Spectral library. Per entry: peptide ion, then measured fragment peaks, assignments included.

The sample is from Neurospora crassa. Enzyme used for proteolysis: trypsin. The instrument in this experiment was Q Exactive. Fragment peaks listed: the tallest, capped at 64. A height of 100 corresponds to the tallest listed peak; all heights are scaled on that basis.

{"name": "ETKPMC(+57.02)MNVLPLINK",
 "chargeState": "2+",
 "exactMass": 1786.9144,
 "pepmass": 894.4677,
 "productMz": [1429.722, 1257.558, 1204.546, 1186.536, 1156.524, 1091.458, 1073.442, 1056.480, 1055.469, 1041.611, 974.440, 910.563, 846.364, 818.366, 734.277, 733.284, 716.255, 705.286, 697.463, 634.216, 584.379, 567.355, 439.255, 438.272, 406.122, 389.132, 374.241, 345.159, 341.220, 341.181, 341.146, 326.172, 324.228, 323.172, 292.079, 270.109, 261.156, 244.130, 244.093, 243.146, 230.150, 229.101, 228.134, 227.176, 226.119, 226.082, 215.140, 211.145, 209.092, 201.124, 201.106, 199.181, 185.092, 183.150, 175.120, 173.129, 159.092, 153.103, 147.113, 136.076, 130.086, 129.103, 120.081, 110.072],
 "intensity": [4, 4, 3, 3, 4, 3, 3, 4, 3, 3, 3, 3, 7, 3, 3, 13, 4, 3, 6, 5, 29, 3, 4, 4, 3, 8, 9, 3, 2, 3, 3, 4, 7, 3, 2, 3, 29, 8, 4, 3, 6, 5, 3, 4, 11, 3, 4, 18, 4, 4, 4, 6, 4, 10, 7, 3, 16, 4, 10, 4, 7, 100, 8, 14],
 "ann": ["y12", "", "b10", "b10-H2O", "", "b9", "b9-H2O", "", "", "y9", "", "y8", "", "", "", "internal-PMC(+57.02)MNV", "", "", "y6", "internal-PMC(+57.02)MN", "y5", "y5-NH3", "", "internal-PLIN", "internal-C(+57.02)MN", "internal-PMC(+57.02)", "y3", "internal-MNV", "internal-LIN", "b3-H2O", "", "", "internal-LPL", "", "", "", "y2", "y2-NH3", "", "y2-H2O", "", "", "", "", "", "", "", "", "", "", "", "", "", "", "", "", "", "", "y1", "", "y1-NH3", "y1-H2O", "", ""]}
Certainty: very high, 99%

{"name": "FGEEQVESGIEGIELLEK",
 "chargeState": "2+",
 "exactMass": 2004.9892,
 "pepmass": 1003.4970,
 "productMz": [1327.671, 1316.675, 1229.620, 1228.599, 1187.633, 1113.589, 935.463, 930.509, 894.387, 866.394, 781.313, 727.372, 709.364, 678.284, 631.363, 522.267, 515.225, 502.327, 463.183, 448.259, 444.185, 427.182, 389.239, 357.181, 356.147, 334.140, 333.155, 316.118, 315.145, 298.119, 268.166, 258.146, 258.109, 245.130, 243.134, 240.135, 240.098, 228.136, 227.103, 226.119, 214.120, 205.099, 204.135, 201.124, 199.182, 199.108, 187.088, 187.072, 186.124, 186.088, 184.073, 183.150, 183.113, 175.120, 173.129, 159.092, 155.082, 147.113, 136.076, 130.087, 129.103, 120.081, 110.072, 101.072],
 "intensity": [18, 20, 17, 22, 20, 17, 54, 20, 47, 17, 26, 43, 11, 16, 25, 17, 94, 20, 24, 66, 63, 37, 18, 12, 22, 40, 27, 22, 81, 78, 23, 27, 23, 20, 19, 21, 26, 18, 47, 46, 18, 36, 22, 18, 11, 25, 19, 36, 24, 18, 34, 24, 18, 26, 26, 88, 33, 47, 51, 25, 98, 100, 60, 30],
 "ann": ["", "y12", "", "", "y11", "", "", "y8", "", "", "", "", "", "", "y5", "", "", "y4", "b4", "", "", "", "y3", "", "", "b3", "", "", "", "", "", "y2-H2O", "", "", "", "", "", "", "", "", "", "b2", "", "", "", "", "b2-H2O", "", "", "", "", "", "", "", "", "", "", "y1", "", "y1-NH3", "y1-H2O", "imm F", "", "imm Q"]}
Certainty: very high, 99%

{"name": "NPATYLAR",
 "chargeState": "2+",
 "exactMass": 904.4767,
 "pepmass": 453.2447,
 "productMz": [794.324, 721.360, 704.377, 694.391, 676.381, 668.441, 638.237, 623.352, 623.252, 579.327, 548.284, 523.212, 522.305, 521.283, 501.211, 483.202, 436.220, 427.222, 425.183, 406.209, 387.219, 383.214, 378.199, 359.240, 350.135, 342.215, 322.141, 290.114, 270.144, 268.166, 266.114, 265.121, 262.119, 252.135, 249.160, 249.087, 246.156, 237.122, 236.140, 229.130, 224.103, 220.108, 212.104, 195.076, 185.130, 184.109, 184.074, 175.119, 169.098, 166.061, 158.093, 157.135, 147.113, 141.103, 136.076, 133.061, 130.086, 129.103, 120.081, 115.087, 112.088, 110.072, 104.053, 101.071],
 "intensity": [13, 5, 5, 72, 11, 16, 11, 100, 4, 5, 11, 6, 71, 6, 4, 6, 14, 5, 10, 10, 10, 4, 4, 88, 5, 11, 11, 52, 6, 5, 28, 13, 18, 13, 14, 30, 32, 5, 4, 20, 18, 10, 30, 33, 5, 19, 16, 91, 26, 11, 16, 13, 14, 31, 36, 17, 13, 31, 13, 4, 4, 43, 4, 4],
 "ann": ["", "", "", "y6", "y6-H2O", "", "", "y5", "", "", "", "", "y4", "", "", "", "", "", "", "", "y7-H2O^2", "", "", "y3", "", "y3-NH3", "", "", "internal-PAT", "", "b3-NH3", "internal-TY", "", "internal-PAT-H2O", "", "", "y2", "internal-TY-CO", "", "y2-NH3", "", "", "b2", "b2-NH3", "internal-LA", "a2", "", "y1", "internal-PA", "", "y1-NH3", "internal-LA-CO", "", "internal-PA-CO", "imm Y", "", "", "", "", "", "imm R-NH3", "", "", ""]}
Certainty: very high, 99%

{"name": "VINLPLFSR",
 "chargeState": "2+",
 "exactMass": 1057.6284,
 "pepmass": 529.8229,
 "productMz": [846.485, 829.459, 811.508, 732.441, 730.400, 714.454, 633.340, 619.358, 602.328, 601.371, 534.272, 531.770, 522.303, 458.307, 458.233, 425.242, 409.221, 392.193, 358.214, 327.203, 326.171, 325.188, 310.182, 262.153, 251.150, 249.160, 247.145, 245.127, 229.119, 228.135, 219.150, 217.134, 215.139, 213.161, 212.103, 211.145, 201.124, 200.140, 199.181, 197.129, 187.145, 185.165, 184.074, 183.150, 183.114, 175.119, 173.129, 169.134, 159.092, 158.093, 147.113, 143.118, 136.076, 130.087, 130.066, 129.103, 120.081, 116.071, 115.087, 112.088, 110.072, 104.054, 102.056, 101.072],
 "intensity": [76, 13, 23, 15, 13, 13, 8, 100, 15, 35, 13, 9, 7, 7, 16, 5, 7, 9, 8, 41, 6, 6, 7, 6, 7, 7, 5, 6, 5, 24, 15, 5, 8, 42, 6, 23, 14, 26, 7, 9, 7, 95, 12, 37, 9, 43, 12, 16, 14, 10, 10, 6, 35, 8, 6, 23, 79, 7, 6, 6, 21, 8, 8, 8],
 "ann": ["y7", "y7-NH3", "", "y6", "", "", "", "y5", "y5-NH3", "", "", "", "y4", "", "", "", "y3", "y3-NH3", "y6-NH3^2", "b3", "", "internal-NLP", "y5^2", "y2", "", "", "", "y2-NH3", "", "internal-IN", "", "", "", "b2", "", "internal-LP", "", "internal-IN-CO", "", "", "", "a2", "", "internal-LP-CO", "", "y1", "", "", "", "y1-NH3", "", "", "", "", "", "", "imm F", "", "", "imm R-NH3", "", "", "", ""]}
Certainty: very high, 99%

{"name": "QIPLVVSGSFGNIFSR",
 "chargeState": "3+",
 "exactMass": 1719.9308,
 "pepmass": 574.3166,
 "productMz": [1170.593, 1152.567, 1071.527, 1053.518, 984.495, 927.474, 898.451, 897.445, 840.440, 693.369, 676.341, 669.339, 636.348, 551.358, 534.338, 533.348, 522.305, 512.253, 452.287, 438.267, 435.264, 434.276, 409.282, 409.221, 392.195, 381.287, 322.176, 319.140, 310.213, 285.158, 282.219, 268.166, 262.151, 245.127, 242.150, 235.108, 224.140, 221.129, 214.156, 214.083, 213.161, 211.145, 207.113, 197.129, 196.145, 185.166, 184.074, 183.150, 175.119, 172.113, 172.072, 169.134, 166.087, 158.093, 157.134, 147.113, 145.061, 136.076, 129.102, 129.066, 120.081, 110.072, 103.055, 101.072],
 "intensity": [7, 5, 18, 5, 12, 9, 5, 4, 20, 60, 9, 6, 18, 13, 6, 11, 13, 6, 5, 6, 7, 8, 11, 33, 7, 6, 8, 5, 36, 5, 6, 5, 14, 11, 13, 6, 11, 20, 45, 6, 4, 49, 11, 27, 12, 6, 6, 33, 31, 10, 5, 8, 7, 7, 7, 6, 5, 8, 9, 13, 100, 9, 5, 5],
 "ann": ["y11", "y11-H2O", "y10", "y10-H2O", "y9", "y8", "", "", "y7", "y6", "y6-NH3", "", "y5", "b5", "b5-NH3", "b5-H2O", "y4", "", "b4", "", "b4-NH3", "b4-H2O", "internal-PLVV", "y3", "y3-NH3", "", "b3-NH3", "internal-FGN", "internal-PLV", "internal-GNI", "", "", "y2", "y2-NH3", "b2", "internal-SF", "b2-H2O", "", "a2", "", "internal-LV", "internal-IP", "internal-SF-CO", "", "", "internal-LV-CO", "", "internal-IP-CO", "y1", "", "internal-GN", "", "", "y1-NH3", "", "", "internal-SG", "", "", "", "imm F", "", "", "a1"]}
Certainty: very high, 99%